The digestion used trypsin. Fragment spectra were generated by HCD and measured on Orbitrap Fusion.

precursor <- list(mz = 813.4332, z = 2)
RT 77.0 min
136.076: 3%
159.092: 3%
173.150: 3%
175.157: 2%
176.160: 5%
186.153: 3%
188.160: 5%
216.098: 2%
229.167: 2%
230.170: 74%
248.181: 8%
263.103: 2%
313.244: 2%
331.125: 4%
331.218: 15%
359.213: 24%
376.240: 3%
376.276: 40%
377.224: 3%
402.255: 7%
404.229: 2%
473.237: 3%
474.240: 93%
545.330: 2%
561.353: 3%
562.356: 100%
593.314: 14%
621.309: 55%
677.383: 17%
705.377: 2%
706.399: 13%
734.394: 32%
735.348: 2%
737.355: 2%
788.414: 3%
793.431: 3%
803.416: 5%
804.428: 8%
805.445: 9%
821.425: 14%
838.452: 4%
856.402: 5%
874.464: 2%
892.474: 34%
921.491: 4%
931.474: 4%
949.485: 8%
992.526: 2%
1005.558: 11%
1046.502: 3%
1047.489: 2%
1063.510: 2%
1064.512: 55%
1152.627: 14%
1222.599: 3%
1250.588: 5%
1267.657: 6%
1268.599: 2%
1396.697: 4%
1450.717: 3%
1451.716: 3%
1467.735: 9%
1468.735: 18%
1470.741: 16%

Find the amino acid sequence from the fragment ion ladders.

From precursor m/z 813.4332 and charge 2+, the neutral mass comes to 1624.852 Da.

y series, reading in from the C-terminus, initial value water plus a proton (19.018):
y1 376.276: +357.258 = K(+229.16)
y2 562.356: +186.080 = W
y3 677.383: +115.027 = D
y4 805.445: +128.062 = Q
y5 892.474: +87.029 = S
y6 1005.558: +113.084 = L/I
y7 1152.627: +147.069 = F
y8 1267.657: +115.030 = D
Intact peptide (MH+) less the final y ion: 358.20 = E with the terminal +229.16

b series | from N-terminus | start H+ (1.007):
b1 359.213: +358.206 = E with the terminal +229.16
b2 474.240: +115.027 = D
b3 621.309: +147.069 = F
b4 734.394: +113.085 = L/I
b5 821.425: +87.031 = S
b6 949.485: +128.060 = Q
b7 1064.512: +115.027 = D
b8 1250.588: +186.076 = W
From the last b ion to the whole peptide (MH+ - H2O): 357.26 = K(+229.16)

The sequence assigned to this spectrum is [TMT6plex]-EDFISQDWK[TMT6plex], and its computed mass is 1624.850 Da. These steps cannot tell L from I.

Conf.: very high
Identified fragments: 159.092 is imm(W) | 216.098 is int(SQ) | 230.170 is intact tag | 263.103 is int(DF) | 331.125 is int(SQD) | 331.218 is a1 | 359.213 is b1 | 376.276 is y1 | 474.240 is b2 | 545.330 is y2-NH3 | 562.356 is y2 | 593.314 is a3 | 621.309 is b3 | 677.383 is y3 | 706.399 is a4 | 734.394 is b4 | 788.414 is y4-NH3 | 793.431 is a5 | 803.416 is b5-H2O | 804.428 is p-H2O++ | 805.445 is y4 | 821.425 is b5 | 874.464 is y5-H2O | 892.474 is y5 | 921.491 is a6 | 931.474 is b6-H2O | 949.485 is b6 | 1005.558 is y6 | 1046.502 is b7-H2O | 1047.489 is b7-NH3 | 1064.512 is b7 | 1152.627 is y7 | 1222.599 is a8 | 1250.588 is b8 | 1267.657 is y8